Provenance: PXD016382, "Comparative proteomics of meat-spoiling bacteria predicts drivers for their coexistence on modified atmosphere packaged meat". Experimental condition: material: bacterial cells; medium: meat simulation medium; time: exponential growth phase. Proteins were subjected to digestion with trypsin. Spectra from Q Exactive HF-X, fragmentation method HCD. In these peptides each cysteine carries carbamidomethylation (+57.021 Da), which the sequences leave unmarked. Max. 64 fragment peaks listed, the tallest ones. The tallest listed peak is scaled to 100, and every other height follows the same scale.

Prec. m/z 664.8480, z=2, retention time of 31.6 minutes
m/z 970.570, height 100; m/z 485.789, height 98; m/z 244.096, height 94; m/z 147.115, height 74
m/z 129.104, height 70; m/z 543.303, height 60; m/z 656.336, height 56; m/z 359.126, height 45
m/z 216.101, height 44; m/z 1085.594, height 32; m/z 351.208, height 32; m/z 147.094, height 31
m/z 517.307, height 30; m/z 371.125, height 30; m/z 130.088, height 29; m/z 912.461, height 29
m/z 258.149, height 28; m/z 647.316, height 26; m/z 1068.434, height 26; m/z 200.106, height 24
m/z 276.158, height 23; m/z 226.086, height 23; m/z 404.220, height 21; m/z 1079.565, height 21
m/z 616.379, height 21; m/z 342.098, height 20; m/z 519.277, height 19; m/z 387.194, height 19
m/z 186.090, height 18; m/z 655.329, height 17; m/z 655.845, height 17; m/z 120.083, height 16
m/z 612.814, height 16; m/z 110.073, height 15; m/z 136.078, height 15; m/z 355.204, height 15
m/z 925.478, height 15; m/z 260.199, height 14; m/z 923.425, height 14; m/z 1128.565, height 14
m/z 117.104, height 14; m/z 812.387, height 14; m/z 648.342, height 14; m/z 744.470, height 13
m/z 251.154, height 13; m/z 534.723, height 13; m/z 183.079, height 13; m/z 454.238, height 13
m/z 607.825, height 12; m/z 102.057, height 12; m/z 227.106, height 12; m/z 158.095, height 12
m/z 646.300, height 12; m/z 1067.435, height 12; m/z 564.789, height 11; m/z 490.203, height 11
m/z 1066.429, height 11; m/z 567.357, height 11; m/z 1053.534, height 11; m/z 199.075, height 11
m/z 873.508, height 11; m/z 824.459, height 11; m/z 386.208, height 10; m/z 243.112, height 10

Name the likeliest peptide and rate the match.
NEDPEKVIQEK 99%

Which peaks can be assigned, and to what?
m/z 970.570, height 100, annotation y8; m/z 485.789, height 98, annotation y8++; m/z 244.096, height 94, annotation b2; m/z 147.115, height 74, annotation y1
m/z 129.104, height 70, annotation y1-H2O; m/z 543.303, height 60, annotation y9++; m/z 656.336, height 56, annotation precursor-NH3++; m/z 359.126, height 45, annotation b3
m/z 216.101, height 44, annotation a2; m/z 1085.594, height 32, annotation y9; m/z 351.208, height 32, annotation n/a; m/z 147.094, height 31, annotation n/a
m/z 517.307, height 30, annotation y4; m/z 371.125, height 30, annotation n/a; m/z 130.088, height 29, annotation y1-NH3; m/z 912.461, height 29, annotation n/a
m/z 258.149, height 28, annotation y2-H2O; m/z 647.316, height 26, annotation n/a; m/z 1068.434, height 26, annotation n/a; m/z 200.106, height 24, annotation n/a
m/z 276.158, height 23, annotation y2; m/z 226.086, height 23, annotation b2-H2O; m/z 404.220, height 21, annotation y3; m/z 1079.565, height 21, annotation n/a
m/z 616.379, height 21, annotation y5; m/z 342.098, height 20, annotation b3-NH3; m/z 519.277, height 19, annotation n/a; m/z 387.194, height 19, annotation y3-NH3
m/z 186.090, height 18, annotation n/a; m/z 655.329, height 17, annotation n/a; m/z 655.845, height 17, annotation precursor-H2O++; m/z 120.083, height 16, annotation n/a
m/z 612.814, height 16, annotation n/a; m/z 110.073, height 15, annotation n/a; m/z 136.078, height 15, annotation n/a; m/z 355.204, height 15, annotation internal-PEK
m/z 925.478, height 15, annotation b8; m/z 260.199, height 14, annotation n/a; m/z 923.425, height 14, annotation n/a; m/z 1128.565, height 14, annotation n/a
m/z 117.104, height 14, annotation n/a; m/z 812.387, height 14, annotation b7; m/z 648.342, height 14, annotation n/a; m/z 744.470, height 13, annotation y6
m/z 251.154, height 13, annotation n/a; m/z 534.723, height 13, annotation n/a; m/z 183.079, height 13, annotation n/a; m/z 454.238, height 13, annotation b8-H2O++
m/z 607.825, height 12, annotation y10++; m/z 102.057, height 12, annotation E immonium; m/z 227.106, height 12, annotation internal-PE; m/z 158.095, height 12, annotation n/a
m/z 646.300, height 12, annotation n/a; m/z 1067.435, height 12, annotation n/a; m/z 564.789, height 11, annotation n/a; m/z 490.203, height 11, annotation n/a
m/z 1066.429, height 11, annotation n/a; m/z 567.357, height 11, annotation internal-PEKVI; m/z 1053.534, height 11, annotation b9; m/z 199.075, height 11, annotation n/a
m/z 873.508, height 11, annotation y7; m/z 824.459, height 11, annotation n/a; m/z 386.208, height 10, annotation y3-H2O; m/z 243.112, height 10, annotation n/a

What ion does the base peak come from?
m/z 970.570 corresponds to y8, i.e. the last 8 residues (PEKVIQEK), charge 1+.

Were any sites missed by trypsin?
1, after K6.

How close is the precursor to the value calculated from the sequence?
The error is +14.7 ppm, given a calculated m/z of 664.8383.